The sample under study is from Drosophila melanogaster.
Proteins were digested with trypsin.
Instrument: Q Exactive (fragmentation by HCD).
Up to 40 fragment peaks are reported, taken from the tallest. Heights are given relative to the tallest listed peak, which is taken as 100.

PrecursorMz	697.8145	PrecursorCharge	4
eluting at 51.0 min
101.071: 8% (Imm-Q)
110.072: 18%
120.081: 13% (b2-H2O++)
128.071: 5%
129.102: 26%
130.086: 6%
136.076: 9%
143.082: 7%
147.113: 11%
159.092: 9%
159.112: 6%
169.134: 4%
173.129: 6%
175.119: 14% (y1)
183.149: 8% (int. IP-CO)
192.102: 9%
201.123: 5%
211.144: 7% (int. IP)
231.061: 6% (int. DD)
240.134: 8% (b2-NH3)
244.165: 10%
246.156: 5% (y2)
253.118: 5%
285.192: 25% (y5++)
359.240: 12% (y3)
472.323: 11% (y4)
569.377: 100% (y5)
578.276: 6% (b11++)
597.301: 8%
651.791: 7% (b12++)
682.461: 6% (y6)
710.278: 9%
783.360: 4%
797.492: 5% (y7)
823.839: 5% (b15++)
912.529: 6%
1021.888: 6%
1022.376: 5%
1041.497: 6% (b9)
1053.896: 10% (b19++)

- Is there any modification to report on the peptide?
  Yes, it has oxidation on M12.

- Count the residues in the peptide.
  Its length is 25 residues.

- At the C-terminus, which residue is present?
  Arginine, R.

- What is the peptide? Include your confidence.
  KQEATDRPDGGM[Oxidation]DNDDDDDIPLLAR
Confidence: confident, 99%

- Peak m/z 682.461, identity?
  That's y6 at m/z 682.461, in other words the last 6 residues (IPLLAR), charge 1+.